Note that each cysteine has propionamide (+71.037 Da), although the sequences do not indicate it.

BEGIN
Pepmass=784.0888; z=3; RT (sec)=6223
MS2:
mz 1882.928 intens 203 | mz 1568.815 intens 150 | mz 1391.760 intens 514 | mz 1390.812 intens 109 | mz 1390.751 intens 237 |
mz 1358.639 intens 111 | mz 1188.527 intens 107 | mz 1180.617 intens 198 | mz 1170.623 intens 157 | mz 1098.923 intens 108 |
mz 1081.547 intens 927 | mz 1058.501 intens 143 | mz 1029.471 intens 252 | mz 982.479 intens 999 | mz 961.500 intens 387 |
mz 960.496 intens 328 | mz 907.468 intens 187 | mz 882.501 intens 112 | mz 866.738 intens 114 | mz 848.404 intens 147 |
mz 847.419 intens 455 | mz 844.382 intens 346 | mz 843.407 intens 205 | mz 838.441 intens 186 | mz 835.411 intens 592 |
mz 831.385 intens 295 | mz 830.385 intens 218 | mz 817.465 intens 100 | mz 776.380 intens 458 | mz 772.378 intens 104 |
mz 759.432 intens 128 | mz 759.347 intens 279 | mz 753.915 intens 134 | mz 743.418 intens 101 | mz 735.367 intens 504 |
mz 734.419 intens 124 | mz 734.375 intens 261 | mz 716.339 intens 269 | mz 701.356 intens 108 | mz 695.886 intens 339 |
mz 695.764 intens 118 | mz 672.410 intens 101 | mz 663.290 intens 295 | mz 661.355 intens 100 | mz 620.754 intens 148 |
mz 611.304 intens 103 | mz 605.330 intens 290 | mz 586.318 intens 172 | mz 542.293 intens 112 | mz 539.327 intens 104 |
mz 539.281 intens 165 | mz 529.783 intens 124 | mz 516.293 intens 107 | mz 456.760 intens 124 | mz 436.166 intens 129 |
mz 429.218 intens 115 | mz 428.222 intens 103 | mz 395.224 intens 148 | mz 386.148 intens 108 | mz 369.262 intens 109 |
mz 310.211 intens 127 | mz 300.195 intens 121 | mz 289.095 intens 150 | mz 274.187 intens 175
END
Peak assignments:
  274.19 y2 +VR
  605.33 y5 +TTE
  734.38 y6 +E
  835.41 y7 +T
  982.48 y8 +F
  1081.55 y9 +V
  1180.62 y10 +V
  1390.75 y12 +PI
  695.89 y12^2
  289.10 b2 +NC
  436.17 b3 +F
  663.29 b5 +LN
  776.38 b6 +L
  847.42 b7 +A
  960.50 b8 +I
  1170.62 b10 +PI
  743.42 y13-H2O^2
  759.35 b6-NH3
  830.39 b7-NH3
  310.21 internal PIV
  961.50 b8 iso1
Possible peptides:
1. NCFLNLAIPIVVFTETTEVR - near certain
Modified residues: only the fixed ones; Chemical formula: C107H172N26O31S; Calculated monoisotopic mass: 2349.2403 Da; Mass error: +1.8 ppm; Explained intensity: 51%; Backbone bonds with an ion: 13 of 19; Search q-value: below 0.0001; Protein: Ubiquitin-like modifier-activating enzyme 6 (UBA6, A0AVT1); Taxon: Homo sapiens; Order not fixed by the main ion series: N1-C2, L4-N5, P9-I10, T16-E18, V19-R20

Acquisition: The origin of the sample is Homo sapiens. Recorded for this sample: material: cerebral cortex; clinical group: chronic traumatic encephalopathy; extract: sarkosyl-insoluble fraction. Proteins were cut into peptides with trypsin. These spectra were measured on timsTOF Pro.